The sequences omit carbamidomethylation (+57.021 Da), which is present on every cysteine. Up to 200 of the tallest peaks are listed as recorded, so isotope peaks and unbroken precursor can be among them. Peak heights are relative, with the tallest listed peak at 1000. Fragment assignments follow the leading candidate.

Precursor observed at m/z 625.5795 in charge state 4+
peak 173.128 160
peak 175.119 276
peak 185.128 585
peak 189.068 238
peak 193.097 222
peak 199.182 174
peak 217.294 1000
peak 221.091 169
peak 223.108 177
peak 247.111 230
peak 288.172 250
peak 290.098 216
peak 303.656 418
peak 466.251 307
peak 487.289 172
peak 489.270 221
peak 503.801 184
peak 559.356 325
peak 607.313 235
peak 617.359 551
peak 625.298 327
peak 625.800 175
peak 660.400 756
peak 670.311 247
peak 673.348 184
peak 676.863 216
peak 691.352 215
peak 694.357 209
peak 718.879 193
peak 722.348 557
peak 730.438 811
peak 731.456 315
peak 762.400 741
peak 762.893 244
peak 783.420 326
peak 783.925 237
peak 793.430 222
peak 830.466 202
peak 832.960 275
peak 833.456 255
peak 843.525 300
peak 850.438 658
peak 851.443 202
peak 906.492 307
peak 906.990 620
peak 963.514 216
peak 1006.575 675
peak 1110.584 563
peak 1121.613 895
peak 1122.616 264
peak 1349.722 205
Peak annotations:
ion	m/z
b2	185.128
y5	607.313
b8-H2O	670.311
y11++	676.863
y6	722.348
y13++	783.420
y13++ isotope	783.925
y14++	832.960
y14++ isotope	833.456
y7	850.438
y7 isotope	851.443
y15++	906.492
y15++ isotope	906.990
y8	963.514
y9	1110.584
Proposed sequence: IASGSGNTFVNVNKFIKDFNQAK [90%]
Precursor mass error: -1.2 ppm
Intensity explained: 31%
Organism: Streptococcus mutans
Measured neutral mass: 2498.289 Da
Likely also present: MGYSSDIDYILKENVK (3+), giving b2 189.068, y5 617.359, y6 730.438, y7 843.525, y9 1121.613, y11 1349.722

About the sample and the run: Taxonomy: Streptococcus mutans serotype C. The sample: material: cytoplasmic membrane; medium: Terleckyj defined medium; genotype: wild type. The proteins were cleaved with trypsin. Mass spectrometer used: Q Exactive HF.